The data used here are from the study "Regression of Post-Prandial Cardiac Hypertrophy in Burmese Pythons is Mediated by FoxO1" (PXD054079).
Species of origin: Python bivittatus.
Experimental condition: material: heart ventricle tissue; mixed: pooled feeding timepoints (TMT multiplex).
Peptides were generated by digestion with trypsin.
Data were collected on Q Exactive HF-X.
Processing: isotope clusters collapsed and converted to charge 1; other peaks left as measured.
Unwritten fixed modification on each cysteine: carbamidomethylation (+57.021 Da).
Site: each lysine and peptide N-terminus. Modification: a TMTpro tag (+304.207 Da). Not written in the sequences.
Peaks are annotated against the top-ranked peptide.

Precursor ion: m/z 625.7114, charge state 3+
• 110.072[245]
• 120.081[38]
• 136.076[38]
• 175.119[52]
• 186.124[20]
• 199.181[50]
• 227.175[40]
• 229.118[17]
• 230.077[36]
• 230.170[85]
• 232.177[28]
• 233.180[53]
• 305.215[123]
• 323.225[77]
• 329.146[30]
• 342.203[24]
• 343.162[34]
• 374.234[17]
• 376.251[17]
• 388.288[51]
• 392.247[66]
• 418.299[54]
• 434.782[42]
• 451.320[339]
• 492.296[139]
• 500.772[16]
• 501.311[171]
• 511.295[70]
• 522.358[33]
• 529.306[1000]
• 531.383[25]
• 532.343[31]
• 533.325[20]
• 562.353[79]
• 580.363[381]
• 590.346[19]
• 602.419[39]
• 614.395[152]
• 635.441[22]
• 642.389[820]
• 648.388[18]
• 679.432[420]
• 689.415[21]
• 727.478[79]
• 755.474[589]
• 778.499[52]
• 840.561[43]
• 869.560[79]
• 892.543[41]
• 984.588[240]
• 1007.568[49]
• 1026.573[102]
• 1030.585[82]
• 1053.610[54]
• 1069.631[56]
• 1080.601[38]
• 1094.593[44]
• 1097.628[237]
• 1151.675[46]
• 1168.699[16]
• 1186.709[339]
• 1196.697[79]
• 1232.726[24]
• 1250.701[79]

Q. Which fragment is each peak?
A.
110.072 H immonium
199.181 int. IL-CO
227.175 int. IL
229.118 int. ID
230.077 int. DN
305.215 whole tag
329.146 int. DNV
342.203 int. LID
343.162 int. IDN
392.247 b1
434.782 b5²⁺
451.320 y1
492.296 b6²⁺
501.311 a2
511.295 b2-H2O
529.306 b2
562.353 y2-H2O
580.363 y2
614.395 a3
642.389 b3
648.388 b9²⁺
679.432 y3
727.478 a4
755.474 b4
778.499 y4
892.543 y5
1007.568 y6
1069.631 a7
1080.601 b7-NH3
1097.628 b7
1168.699 a8
1196.697 b8

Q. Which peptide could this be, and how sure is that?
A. SHILIDNVVEK
How sure: 0.99